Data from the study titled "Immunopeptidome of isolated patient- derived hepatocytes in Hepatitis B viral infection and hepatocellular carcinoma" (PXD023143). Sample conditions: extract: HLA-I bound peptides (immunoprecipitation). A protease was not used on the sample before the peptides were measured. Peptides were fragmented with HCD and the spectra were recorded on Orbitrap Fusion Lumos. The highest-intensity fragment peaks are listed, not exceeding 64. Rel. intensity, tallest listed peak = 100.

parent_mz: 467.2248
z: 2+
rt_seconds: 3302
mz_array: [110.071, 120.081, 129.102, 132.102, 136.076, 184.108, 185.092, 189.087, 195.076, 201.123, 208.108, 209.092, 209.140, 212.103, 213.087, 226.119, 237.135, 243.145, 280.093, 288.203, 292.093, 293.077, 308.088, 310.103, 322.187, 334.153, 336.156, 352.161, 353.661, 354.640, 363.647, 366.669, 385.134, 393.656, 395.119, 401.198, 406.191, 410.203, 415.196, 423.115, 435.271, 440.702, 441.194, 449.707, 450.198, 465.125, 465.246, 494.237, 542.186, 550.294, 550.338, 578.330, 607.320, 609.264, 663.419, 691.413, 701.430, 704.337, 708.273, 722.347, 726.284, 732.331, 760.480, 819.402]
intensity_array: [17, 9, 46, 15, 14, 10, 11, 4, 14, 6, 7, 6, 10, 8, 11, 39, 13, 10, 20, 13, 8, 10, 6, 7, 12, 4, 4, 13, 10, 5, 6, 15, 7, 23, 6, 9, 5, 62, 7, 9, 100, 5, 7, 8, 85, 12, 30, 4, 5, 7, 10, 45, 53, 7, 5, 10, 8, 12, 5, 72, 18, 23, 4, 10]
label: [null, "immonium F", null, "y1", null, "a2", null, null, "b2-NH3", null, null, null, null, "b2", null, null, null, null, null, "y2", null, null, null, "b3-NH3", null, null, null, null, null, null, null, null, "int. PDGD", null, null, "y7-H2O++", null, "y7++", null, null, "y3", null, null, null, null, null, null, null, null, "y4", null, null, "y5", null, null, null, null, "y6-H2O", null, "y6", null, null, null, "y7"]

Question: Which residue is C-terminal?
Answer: Leucine or isoleucine (L/I)

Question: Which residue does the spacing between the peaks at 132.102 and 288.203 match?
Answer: Gap: 156.101 | Match: arginine (R) | Residue mass: 156.101

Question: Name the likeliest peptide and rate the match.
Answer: NPDGDFRL (confident)

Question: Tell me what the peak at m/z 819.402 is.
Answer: Ion: y7. m/z: 819.402. Corresponds to the last 7 residues (PDGDFRL), charge 1+.

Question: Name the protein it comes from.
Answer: Sortilin-related receptor (SORL1, Q92673), residues 860 to 867.

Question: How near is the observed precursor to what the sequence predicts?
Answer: Error in ppm: -0.2 (calculated m/z 467.2249).

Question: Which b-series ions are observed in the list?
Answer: b2.